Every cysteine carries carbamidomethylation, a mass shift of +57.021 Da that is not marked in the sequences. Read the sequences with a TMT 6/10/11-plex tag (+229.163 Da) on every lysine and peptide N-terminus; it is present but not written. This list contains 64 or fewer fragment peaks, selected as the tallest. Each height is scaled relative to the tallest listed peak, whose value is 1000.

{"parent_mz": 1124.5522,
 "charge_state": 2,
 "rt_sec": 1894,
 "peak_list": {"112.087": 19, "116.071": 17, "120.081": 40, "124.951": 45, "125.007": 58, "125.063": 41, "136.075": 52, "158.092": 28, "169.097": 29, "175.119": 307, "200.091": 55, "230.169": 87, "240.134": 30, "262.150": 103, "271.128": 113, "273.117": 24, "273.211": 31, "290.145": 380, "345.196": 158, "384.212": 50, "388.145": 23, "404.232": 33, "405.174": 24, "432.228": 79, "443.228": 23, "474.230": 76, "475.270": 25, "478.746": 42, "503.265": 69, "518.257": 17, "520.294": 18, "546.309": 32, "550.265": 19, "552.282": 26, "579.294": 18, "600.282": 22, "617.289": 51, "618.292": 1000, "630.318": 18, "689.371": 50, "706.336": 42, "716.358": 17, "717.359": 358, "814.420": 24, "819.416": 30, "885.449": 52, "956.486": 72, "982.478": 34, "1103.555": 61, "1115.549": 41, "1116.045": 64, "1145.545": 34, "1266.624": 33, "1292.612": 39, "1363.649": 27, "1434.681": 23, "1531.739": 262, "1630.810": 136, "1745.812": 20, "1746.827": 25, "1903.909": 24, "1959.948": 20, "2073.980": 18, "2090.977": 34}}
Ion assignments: 175.119 y1, 290.145 y2, 405.174 y3, 518.257 y4, 706.336 y6, 819.416 y7, 982.478 y8, 1145.545 y9, 1292.612 y10, 1363.649 y11, 1434.681 y12, 1531.739 y13, 1630.810 y14, 1903.909 y17, 345.196 b1, 432.228 b2, 503.265 b3, 618.292 b4, 717.359 b5, 814.420 b6, 885.449 b7, 956.486 b8, 1103.555 b9, 1266.624 b10, 2073.980 b17, 158.092 y1-NH3, 273.117 y2-NH3, 388.145 y3-NH3, 600.282 b4-H2O, 404.232 a2, 475.270 a3, 1115.549 p-H2O^2, 1116.045 p-NH3^2, 169.097 int PA, 240.134 int PAA, 550.265 int PAAFY, 112.087 imm(R-NH3), 120.081 imm(F), 136.075 imm(Y), 230.169 intact tag
Match: DSADVPAAFYYLSTLDDR
Confidence: near certain, 99%
PTMs: only the fixed ones | Elemental formula: C98[13C]4H151N22[15N]O34 | Calculated monoisotopic mass: 2247.0898 Da | Precursor mass error: +0.0 ppm | Cleavages seen: 16 of 17

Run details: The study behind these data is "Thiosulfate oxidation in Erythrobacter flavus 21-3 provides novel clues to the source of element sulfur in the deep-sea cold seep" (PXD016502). Organism of origin: Qipengyuania flava. Recorded for this sample: strain: 21-3; genome: CP032228; material: cells; genotype: wild type; medium: 2216E marine broth in artificial seawater. The digest was prepared with trypsin. Setup: Q Exactive Plus, HCD.